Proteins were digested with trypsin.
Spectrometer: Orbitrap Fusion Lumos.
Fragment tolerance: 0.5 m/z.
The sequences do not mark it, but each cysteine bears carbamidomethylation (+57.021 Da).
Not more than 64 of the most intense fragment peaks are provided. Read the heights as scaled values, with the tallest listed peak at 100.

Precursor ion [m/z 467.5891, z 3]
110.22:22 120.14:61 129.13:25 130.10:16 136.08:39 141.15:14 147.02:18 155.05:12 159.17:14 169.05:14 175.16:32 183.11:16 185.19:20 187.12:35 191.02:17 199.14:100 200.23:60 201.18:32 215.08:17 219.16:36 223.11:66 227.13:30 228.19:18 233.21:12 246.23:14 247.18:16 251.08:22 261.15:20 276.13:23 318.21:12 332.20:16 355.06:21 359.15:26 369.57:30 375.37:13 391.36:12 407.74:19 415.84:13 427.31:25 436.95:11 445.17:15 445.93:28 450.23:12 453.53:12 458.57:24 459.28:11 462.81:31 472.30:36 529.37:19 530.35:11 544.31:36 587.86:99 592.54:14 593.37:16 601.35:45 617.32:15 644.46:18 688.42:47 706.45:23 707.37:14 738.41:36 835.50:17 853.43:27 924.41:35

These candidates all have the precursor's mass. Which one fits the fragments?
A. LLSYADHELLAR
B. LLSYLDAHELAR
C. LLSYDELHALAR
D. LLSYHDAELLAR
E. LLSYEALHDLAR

Answer: A (LLSYADHELLAR). Compare the matched b and y ions: 15 for A, 9 for B, 10 for C, 11 for D and 9 for E.

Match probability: 99%
Ion assignments:
- y1 +R, 175.16
- y2 +A, 246.23
- y3 +L, 359.15
- y4 +L, 472.30
- y5 +E, 601.35
- y6 +H, 738.41
- y6²⁺, 369.57
- y7 +D, 853.43
- y7²⁺, 427.31
- y8 +A, 924.41
- y8²⁺, 462.81
- y9²⁺ +Y, 544.31
- y10²⁺ +S, 587.86
- y11²⁺ +L, 644.46
- b2 +LL, 227.13
- b6²⁺, 332.20
- b4-H2O, 459.28
- a2, 199.14
- imm. Y, 136.08